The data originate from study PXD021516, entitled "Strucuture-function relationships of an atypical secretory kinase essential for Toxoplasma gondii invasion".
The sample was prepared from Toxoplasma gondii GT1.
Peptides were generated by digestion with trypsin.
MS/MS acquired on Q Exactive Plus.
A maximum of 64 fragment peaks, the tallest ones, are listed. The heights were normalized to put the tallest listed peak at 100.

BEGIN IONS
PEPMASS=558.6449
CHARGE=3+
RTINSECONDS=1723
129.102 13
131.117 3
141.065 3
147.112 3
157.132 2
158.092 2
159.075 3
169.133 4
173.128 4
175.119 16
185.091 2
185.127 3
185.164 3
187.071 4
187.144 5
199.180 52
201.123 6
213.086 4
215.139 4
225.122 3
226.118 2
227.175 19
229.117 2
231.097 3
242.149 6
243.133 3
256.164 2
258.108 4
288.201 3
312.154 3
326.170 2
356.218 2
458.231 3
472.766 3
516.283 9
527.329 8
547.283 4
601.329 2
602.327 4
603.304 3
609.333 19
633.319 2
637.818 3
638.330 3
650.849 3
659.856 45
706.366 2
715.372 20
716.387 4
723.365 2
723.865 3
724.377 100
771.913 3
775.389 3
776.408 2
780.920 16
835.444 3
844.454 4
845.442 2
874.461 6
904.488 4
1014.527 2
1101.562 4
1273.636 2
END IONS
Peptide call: LLETVSSSSSRPGVVR (prob. 99%)
Modifications: none; Molecular formula: C70H124N22O25; Calculated mass: 1672.9108 Da; Explained intensity: 73%; Bond coverage: 8 of 15; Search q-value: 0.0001; Protein: Oxidoreductase, short chain dehydrogenase/reductase family protein (TGGT1_231920, S7WJ25); Position in protein: 170-185; Protein's organism: Toxoplasma gondii; Neutral mass: 1672.913 Da; Residues whose order the peaks leave open: V5-S6, S8-R11, P12-V15
Peaks accounted for:
158.092,y1-NH3
173.128,int TV-CO
175.119,y1
199.180,a2
201.123,int TV
213.086,int ET-H2O
215.139,int LE-CO
225.122,int LE-H2O
227.175,b2
231.097,int ET
243.133,int LE
256.164,int GVV
356.218,b3
472.766,y9^2
516.283,y10^2
527.329,y5
609.333,y12^2
650.849,y13-H2O^2
659.856,y13^2
715.372,y14-H2O^2
724.377,y14^2
771.913,y15-H2O^2
780.920,y15^2
1014.527,y10-NH3
1101.562,y11-NH3